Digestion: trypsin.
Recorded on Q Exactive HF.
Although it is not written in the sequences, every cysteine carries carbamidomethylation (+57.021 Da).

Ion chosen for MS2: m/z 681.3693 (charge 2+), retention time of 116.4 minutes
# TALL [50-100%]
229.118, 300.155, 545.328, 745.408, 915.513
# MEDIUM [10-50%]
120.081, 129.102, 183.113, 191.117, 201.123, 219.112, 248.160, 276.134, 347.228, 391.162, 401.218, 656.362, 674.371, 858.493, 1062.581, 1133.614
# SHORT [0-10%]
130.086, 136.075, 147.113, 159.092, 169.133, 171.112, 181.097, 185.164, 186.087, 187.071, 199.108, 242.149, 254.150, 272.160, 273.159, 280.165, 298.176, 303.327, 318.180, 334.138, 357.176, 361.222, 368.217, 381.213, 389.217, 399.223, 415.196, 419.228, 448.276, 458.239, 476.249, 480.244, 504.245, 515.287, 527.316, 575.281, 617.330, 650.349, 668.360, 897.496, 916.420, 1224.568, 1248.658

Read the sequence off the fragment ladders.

The precursor's neutral mass is 1360.724 Da, given m/z 681.3693 and charge 2+.

Reading from the C-terminal end, the y series starts at water plus a proton (19.018):
y1 147.113: +128.095 = K
y2 248.160: +101.047 = T
y3 347.228: +99.068 = V
y4 448.276: +101.048 = T
y5 545.328: +97.052 = P
y6 674.371: +129.043 = E
y7 745.408: +71.037 = A
y8 858.493: +113.085 = L/I
y9 915.513: +57.020 = G
y10 1062.581: +147.068 = F
y11 1133.614: +71.033 = A
Whole peptide (MH+) minus the last y ion: 228.12 = tentatively D + L/I, or E + V, order unknown

Take a proton (1.007) as the start and read the b series from the N-terminus:
b2 229.118: +228.111 = tentatively D + L/I, or E + V, or M + P, order unknown
b3 300.155: +71.037 = A
b5 504.245: +204.090 = tentatively F + G, order unknown
b6 617.330: +113.085 = L/I

So far the sequence reads <gap 228.111>AFGLAEPTVTK, with masses in place of the unread parts. I and L are not distinguished.

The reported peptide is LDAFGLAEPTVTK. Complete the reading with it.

228.111: LD, 228.111 by calculation
Whole peptide: calculated 1360.724 Da, measured 1360.724.

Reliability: 99%
Interpreted peaks: 120.081 immonium F; 129.102 y1-H2O; 130.086 y1-NH3; 147.113 y1; 171.112 internal-GL; 181.097 internal-PT-H2O; 187.071 internal-DA; 191.117 internal-AF-CO; 199.108 internal-PT; 201.123 a2; 219.112 internal-AF; 229.118 b2; 242.149 internal-GLA; 248.160 y2; 272.160 a3; 276.134 internal-AFG; 280.165 internal-PTV-H2O; 298.176 internal-PTV; 300.155 b3; 318.180 internal-FGL; 334.138 internal-DAF; 347.228 y3; 389.217 internal-AFGL; 391.162 internal-DAFG; 399.223 internal-PTVT; 448.276 y4; 476.249 a5; 504.245 b5; 527.316 y5-H2O; 545.328 y5; 617.330 b6; 656.362 y6-H2O; 674.371 y6; 745.408 y7; 858.493 y8; 897.496 y9-H2O; 915.513 y9; 1062.581 y10; 1133.614 y11